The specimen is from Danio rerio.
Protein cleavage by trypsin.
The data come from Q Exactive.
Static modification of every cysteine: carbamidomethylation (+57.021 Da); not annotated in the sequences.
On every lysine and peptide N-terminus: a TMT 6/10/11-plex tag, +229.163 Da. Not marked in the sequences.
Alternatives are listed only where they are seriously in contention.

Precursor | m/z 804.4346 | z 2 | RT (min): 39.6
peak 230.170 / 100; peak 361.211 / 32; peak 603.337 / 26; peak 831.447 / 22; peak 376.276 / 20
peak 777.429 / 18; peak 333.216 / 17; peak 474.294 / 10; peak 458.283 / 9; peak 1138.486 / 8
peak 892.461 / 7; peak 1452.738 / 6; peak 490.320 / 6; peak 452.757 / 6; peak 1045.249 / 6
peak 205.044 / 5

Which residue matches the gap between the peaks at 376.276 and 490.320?
The spacing comes out at 114.044. That corresponds to asparagine (N), residue mass 114.043.

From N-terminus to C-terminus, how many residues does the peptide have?
10 residues long.

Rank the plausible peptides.
#1 MLELDGTENK, 0.99

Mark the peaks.
230.170,intact tag
333.216,a1
361.211,b1
376.276,y1
474.294,b2
490.320,y2
603.337,b3
777.429,y5
831.447,b5
892.461,y6

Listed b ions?
b1, b2, b3 and b5.

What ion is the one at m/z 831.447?
The ion b5 accounts for m/z 831.447: the first 5 residues (MLELD), charge 1+.

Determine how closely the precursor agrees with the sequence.
Theoretical m/z = 804.4394, thus error = -5.9 ppm.